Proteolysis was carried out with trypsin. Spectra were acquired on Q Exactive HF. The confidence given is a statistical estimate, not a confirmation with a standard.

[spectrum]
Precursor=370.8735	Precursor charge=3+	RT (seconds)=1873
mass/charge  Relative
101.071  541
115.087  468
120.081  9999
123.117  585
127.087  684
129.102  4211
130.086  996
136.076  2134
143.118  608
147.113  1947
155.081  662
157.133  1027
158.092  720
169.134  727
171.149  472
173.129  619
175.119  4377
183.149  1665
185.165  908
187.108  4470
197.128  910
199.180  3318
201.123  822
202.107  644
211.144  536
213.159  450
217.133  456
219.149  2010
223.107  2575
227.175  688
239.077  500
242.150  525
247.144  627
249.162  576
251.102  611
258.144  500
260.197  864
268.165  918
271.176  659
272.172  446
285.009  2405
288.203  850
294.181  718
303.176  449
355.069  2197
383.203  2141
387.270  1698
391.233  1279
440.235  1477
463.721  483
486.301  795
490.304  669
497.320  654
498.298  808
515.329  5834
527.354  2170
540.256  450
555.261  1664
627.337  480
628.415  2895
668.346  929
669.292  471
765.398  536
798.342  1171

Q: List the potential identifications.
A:
#1 FVVPIDHAGR | almost certain, 99%

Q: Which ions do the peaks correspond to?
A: 175.12 (y1 +R), 303.18 (y3 +AG), 440.24 (y4 +H), 555.26 (y5 +D), 668.35 (y6 +I), 765.40 (y7 +P), 383.20 (y7 2+), 247.14 (b2 +FV), 158.09 (y1-NH3), 219.15 (a2), 120.08 (F immonium)

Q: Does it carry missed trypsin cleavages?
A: None were missed.

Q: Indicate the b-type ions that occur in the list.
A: b2.